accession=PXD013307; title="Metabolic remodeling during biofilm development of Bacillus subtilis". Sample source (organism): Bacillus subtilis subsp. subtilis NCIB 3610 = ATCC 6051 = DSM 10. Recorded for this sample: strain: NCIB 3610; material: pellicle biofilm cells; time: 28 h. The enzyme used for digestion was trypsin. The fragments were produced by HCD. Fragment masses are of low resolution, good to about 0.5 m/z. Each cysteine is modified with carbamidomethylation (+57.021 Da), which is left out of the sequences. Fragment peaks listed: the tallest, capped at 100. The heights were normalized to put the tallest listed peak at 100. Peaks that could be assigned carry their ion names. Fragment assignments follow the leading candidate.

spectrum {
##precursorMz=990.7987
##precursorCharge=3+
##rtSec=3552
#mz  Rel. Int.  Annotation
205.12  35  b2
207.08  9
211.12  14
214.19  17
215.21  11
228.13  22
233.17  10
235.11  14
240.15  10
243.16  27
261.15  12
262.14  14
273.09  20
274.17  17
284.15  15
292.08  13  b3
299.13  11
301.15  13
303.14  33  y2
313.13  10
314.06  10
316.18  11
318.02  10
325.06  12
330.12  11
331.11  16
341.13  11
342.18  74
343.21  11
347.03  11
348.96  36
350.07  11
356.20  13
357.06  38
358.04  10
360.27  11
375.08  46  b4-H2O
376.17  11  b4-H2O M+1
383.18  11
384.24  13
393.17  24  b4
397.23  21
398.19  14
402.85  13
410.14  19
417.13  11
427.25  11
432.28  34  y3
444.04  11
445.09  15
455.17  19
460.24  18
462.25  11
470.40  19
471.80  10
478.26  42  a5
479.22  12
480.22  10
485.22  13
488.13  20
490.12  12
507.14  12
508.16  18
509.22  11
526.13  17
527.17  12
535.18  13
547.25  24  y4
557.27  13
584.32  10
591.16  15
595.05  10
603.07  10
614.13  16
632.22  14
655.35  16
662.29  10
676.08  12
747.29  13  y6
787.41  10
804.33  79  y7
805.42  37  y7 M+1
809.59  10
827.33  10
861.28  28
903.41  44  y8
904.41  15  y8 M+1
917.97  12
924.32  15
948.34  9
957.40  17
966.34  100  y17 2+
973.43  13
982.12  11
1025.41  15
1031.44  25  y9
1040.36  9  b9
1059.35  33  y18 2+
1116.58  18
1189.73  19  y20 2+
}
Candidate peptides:
  FGSTISFNWPLWEEGGMQVGAEDEKR (near certain)
PTMs: none; Theoretical neutral mass: 2969.3654 Da; Mass error: +3.0 ppm; From protein: Polyketide synthase PksJ (pksJ, P40806); Residues: 3022-3047; Taxon: Bacillus subtilis; Measured neutral mass: 2969.374 Da; Residues the ladder does not order: F1-G2, I5-S6, F7-N8, P10-M17, A21-E22, K25-R26